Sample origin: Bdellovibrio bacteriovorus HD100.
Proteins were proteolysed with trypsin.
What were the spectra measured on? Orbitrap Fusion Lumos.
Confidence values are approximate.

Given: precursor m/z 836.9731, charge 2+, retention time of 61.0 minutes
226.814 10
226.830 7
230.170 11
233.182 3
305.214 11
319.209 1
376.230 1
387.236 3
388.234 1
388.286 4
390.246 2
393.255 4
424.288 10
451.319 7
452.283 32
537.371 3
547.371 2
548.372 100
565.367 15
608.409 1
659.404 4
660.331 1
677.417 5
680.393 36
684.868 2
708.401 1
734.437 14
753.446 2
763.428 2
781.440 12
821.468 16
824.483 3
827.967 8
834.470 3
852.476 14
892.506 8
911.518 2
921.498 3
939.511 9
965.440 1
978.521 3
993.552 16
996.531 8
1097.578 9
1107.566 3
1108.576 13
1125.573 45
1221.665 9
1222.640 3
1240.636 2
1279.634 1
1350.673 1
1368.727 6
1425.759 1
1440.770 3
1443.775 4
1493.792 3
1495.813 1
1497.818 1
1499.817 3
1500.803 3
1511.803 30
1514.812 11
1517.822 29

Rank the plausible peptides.
(tmtpro)-FIDTASGEPK(tmtpro)
ID confidence: 99%
Competing matches: -

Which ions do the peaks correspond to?
305.21 = whole tag, 424.29 = a1, 451.32 = y1, 452.28 = b1, 537.37 = a2, 548.37 = y2, 565.37 = b2, 659.40 = y3-H2O, 677.42 = y3, 680.39 = b3, 734.44 = y4, 753.45 = a4, 763.43 = b4-H2O, 781.44 = b4, 821.47 = y5, 824.48 = a5, 827.97 = parent-H2O^2, 834.47 = b5-H2O, 852.48 = b5, 892.51 = y6, 911.52 = a6, 921.50 = b6-H2O, 939.51 = b6, 978.52 = b7-H2O, 993.55 = y7, 996.53 = b7, 1097.58 = a8, 1107.57 = b8-H2O, 1108.58 = y8, 1125.57 = b8, 1221.67 = y9

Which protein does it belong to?
Biosynthetic arginine decarboxylase (speA, Q6MQU4), residues 535 to 544.

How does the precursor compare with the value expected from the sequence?
Compared with the calculated m/z (836.9737), the error amounts to -0.7 ppm.